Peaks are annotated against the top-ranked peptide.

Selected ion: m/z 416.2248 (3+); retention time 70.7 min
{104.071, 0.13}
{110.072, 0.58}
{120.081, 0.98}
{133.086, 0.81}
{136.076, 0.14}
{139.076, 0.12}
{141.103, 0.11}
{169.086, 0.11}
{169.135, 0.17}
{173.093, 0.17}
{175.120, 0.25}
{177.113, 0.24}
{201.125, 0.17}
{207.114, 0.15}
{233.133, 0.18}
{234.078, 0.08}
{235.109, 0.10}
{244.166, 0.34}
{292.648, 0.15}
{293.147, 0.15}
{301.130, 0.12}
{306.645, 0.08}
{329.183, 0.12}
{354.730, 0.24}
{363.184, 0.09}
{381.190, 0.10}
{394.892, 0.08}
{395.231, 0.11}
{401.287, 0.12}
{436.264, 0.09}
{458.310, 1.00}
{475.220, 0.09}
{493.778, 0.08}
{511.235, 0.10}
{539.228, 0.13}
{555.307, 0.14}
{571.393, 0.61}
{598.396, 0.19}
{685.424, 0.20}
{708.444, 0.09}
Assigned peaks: immonium H = 110.072; immonium Y = 136.076; y1 = 175.120; a2 = 233.133; y6++ = 354.730; precursor-CH4SO+++ = 394.892; y3 = 401.287; y7++ = 436.264; y4 = 458.310; b4-CH4SO = 475.220; y8++ = 493.778; y5 = 571.393; y6 = 708.444
Putative peptide: M(+15.99)IDYHIGLLR
Assignment confidence: confident
Other possibilities: none
PTMs: oxidation on M1
Precursor error: -1.1 ppm
Matched intensity: 40%
Protein: ATP synthase subunit b, chloroplastic (atpF, P06291)
Location: 168-177
Species: Marchantia polymorpha
Stretches of unproven order: M1-I2

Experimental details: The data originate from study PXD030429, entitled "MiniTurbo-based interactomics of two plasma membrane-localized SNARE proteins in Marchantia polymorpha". Sample: Marchantia polymorpha. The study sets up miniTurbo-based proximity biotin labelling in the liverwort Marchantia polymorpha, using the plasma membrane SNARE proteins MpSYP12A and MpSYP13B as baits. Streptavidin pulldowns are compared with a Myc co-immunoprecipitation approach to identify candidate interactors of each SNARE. Proteins were digested with trypsin. The instrument in this experiment was Q Exactive; ions were fragmented by HCD.